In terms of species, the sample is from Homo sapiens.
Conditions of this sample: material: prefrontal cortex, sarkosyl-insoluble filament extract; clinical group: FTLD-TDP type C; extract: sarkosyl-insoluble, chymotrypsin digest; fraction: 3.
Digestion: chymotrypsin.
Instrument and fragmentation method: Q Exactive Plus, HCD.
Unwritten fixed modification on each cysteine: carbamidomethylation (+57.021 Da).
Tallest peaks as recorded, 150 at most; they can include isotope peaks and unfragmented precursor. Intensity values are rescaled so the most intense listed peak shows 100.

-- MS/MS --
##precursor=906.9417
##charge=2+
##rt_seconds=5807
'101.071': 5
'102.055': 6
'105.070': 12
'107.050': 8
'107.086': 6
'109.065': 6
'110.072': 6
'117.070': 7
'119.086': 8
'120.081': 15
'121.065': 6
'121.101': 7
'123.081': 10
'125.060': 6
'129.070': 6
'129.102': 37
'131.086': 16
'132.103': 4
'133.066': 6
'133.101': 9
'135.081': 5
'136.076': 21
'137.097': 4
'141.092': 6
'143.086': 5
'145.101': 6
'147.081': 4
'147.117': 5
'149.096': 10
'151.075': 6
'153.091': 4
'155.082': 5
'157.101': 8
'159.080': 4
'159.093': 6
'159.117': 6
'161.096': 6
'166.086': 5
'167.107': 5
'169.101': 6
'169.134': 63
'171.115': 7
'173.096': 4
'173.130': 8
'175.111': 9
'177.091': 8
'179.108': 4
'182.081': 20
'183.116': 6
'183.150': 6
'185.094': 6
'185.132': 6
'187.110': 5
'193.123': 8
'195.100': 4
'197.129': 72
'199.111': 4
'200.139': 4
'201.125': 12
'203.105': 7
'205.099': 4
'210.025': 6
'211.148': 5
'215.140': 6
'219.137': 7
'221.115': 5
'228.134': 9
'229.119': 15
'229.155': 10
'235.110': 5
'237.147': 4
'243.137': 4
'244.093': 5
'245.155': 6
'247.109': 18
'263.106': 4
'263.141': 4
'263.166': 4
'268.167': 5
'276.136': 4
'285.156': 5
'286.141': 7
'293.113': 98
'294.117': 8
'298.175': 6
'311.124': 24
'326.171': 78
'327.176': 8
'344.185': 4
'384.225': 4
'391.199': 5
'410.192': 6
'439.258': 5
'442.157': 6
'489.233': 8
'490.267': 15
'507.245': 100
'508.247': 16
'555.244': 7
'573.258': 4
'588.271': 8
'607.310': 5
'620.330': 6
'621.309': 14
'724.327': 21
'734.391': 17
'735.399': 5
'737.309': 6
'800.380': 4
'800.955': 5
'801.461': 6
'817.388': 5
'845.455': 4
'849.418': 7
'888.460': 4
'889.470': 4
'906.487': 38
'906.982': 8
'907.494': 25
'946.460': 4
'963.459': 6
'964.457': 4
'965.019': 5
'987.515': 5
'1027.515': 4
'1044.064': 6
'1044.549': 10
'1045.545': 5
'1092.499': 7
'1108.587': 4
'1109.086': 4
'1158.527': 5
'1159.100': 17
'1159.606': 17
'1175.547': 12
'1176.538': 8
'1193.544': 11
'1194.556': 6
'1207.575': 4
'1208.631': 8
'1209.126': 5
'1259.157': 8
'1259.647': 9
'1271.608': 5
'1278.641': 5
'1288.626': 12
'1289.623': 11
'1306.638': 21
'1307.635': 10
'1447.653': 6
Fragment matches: 182.081 = y1; 311.124 = y2; 410.192 = y3; 507.245 = y4; 620.330 = y5; 263.106 = b2; 391.199 = b3; 490.267 = b4; 621.309 = b5; 734.391 = b6; 849.418 = b7; 963.459 = b8; 1092.499 = b9; 1193.544 = b10; 1306.638 = b11; 293.113 = y2-H2O; 489.233 = y4-H2O; 946.460 = y8-H2O; 1175.547 = b10-H2O; 588.271 = b10-H2O++; 1288.626 = b11-H2O; 235.110 = a2; 1278.641 = a11; 326.171 = int PVE; 439.258 = int LPVE; 102.055 = E immonium; 120.081 = F immonium; 136.076 = Y immonium; 294.117 = y2-H2O isotope; 327.176 = int PVE isotope; 508.247 = y4 isotope; 735.399 = b6 isotope; 964.457 = b8 isotope; 1194.556 = b10 isotope; 1289.623 = b11-H2O isotope; 1307.635 = b11 isotope
Peptide call: DFKVMIDNETLPVEY [firm]
Modifications: none
Error: +2.0 ppm
Explained intensity: 39%
Bond coverage: 13 of 14
Species: Homo sapiens
Observed mass: 1811.869 Da
Stretches of unproven order: D1-F2